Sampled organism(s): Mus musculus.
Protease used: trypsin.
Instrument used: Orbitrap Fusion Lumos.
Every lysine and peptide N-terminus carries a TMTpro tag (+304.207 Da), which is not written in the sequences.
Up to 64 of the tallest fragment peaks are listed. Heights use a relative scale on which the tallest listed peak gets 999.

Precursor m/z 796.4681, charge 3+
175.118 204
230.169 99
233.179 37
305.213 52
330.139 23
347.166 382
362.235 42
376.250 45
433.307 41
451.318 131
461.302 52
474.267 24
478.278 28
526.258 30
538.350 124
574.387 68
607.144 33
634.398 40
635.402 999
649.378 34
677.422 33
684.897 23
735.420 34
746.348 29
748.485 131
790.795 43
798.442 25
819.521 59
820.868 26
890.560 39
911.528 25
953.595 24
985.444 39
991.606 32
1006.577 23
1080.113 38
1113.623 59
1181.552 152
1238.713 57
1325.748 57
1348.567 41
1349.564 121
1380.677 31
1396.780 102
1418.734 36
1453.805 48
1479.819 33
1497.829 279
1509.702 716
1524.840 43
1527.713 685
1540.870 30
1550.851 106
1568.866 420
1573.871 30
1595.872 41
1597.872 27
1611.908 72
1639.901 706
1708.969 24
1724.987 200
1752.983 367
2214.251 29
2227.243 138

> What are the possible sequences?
{"ATPRPTPVNSATAALPSK": "almost certain, 99%"}

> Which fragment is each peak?
305.213 tag ion, 376.250 b1, 433.307 y1-H2O, 451.318 y1, 538.350 y2, 635.402 y3, 748.485 y4, 790.795 precursor-NH3+++, 819.521 y5, 890.560 y6, 911.528 b6-NH3, 991.606 y7, 1006.577 y17++, 1238.713 b9, 1325.748 b10, 1396.780 b11, 1479.819 b12-H2O, 1497.829 b12, 1540.870 a13, 1550.851 b13-H2O, 1568.866 b13, 1611.908 a14, 1639.901 b14, 1724.987 a15, 1752.983 b15

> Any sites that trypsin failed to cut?
Missed sites: 0.

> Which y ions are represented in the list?
y1, y2, y3, y4, y5, y6, y7 and y17.